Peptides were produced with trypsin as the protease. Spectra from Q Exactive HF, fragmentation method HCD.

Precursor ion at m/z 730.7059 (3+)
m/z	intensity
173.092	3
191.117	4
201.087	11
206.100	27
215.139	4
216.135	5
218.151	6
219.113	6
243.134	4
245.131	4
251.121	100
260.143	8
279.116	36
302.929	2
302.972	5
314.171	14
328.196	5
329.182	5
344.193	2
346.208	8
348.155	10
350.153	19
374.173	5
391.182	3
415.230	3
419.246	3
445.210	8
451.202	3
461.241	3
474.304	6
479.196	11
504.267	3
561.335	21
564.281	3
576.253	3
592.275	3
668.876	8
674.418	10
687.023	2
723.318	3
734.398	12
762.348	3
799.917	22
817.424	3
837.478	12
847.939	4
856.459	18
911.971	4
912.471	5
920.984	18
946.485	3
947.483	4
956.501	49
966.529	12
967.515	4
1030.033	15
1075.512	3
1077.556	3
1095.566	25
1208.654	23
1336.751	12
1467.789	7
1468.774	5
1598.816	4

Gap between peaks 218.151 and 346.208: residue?
Observed difference: 128.057. Matching residue: glutamine (Q). Residue mass: 128.059.

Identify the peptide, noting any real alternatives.
MFAEIMMKIEEYISKQAK (prob. 99%)

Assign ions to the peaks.
173.092 is int(AE-CO); 191.117 is int(FA-CO); 201.087 is int(AE); 215.139 is int(EI-CO); 216.135 is int(SK); 218.151 is y2; 219.113 is int(FA); 243.134 is int(EI); 245.131 is int(IM); 251.121 is a2; 260.143 is int(MK); 279.116 is b2; 314.171 is int(AEI); 328.196 is y3-H2O; 329.182 is y3-NH3; 344.193 is int(SKQ); 346.208 is y3; 348.155 is int(FAE); 350.153 is b3; 374.173 is int(EIM); 391.182 is int(MMK); 415.230 is int(SKQA); 419.246 is y7 2+; 445.210 is int(AEIM); 451.202 is a4; 461.241 is int(FAEI); 474.304 is y4; 479.196 is b4; 504.267 is int(IMMK); 561.335 is y5; 564.281 is a5; 592.275 is b5; 668.876 is y11 2+; 674.418 is y6; 687.023 is y17 3+; 723.318 is b6; 734.398 is y12 2+; 799.917 is y13 2+; 837.478 is y7; 847.939 is y14-NH3 2+; 856.459 is y14 2+; 911.971 is y15-H2O 2+; 912.471 is y15-NH3 2+; 920.984 is y15 2+; 956.501 is y16 2+; 966.529 is y8; 1030.033 is y17 2+; 1077.556 is y9-H2O; 1095.566 is y9; 1208.654 is y10; 1336.751 is y11; 1467.789 is y12; 1598.816 is y13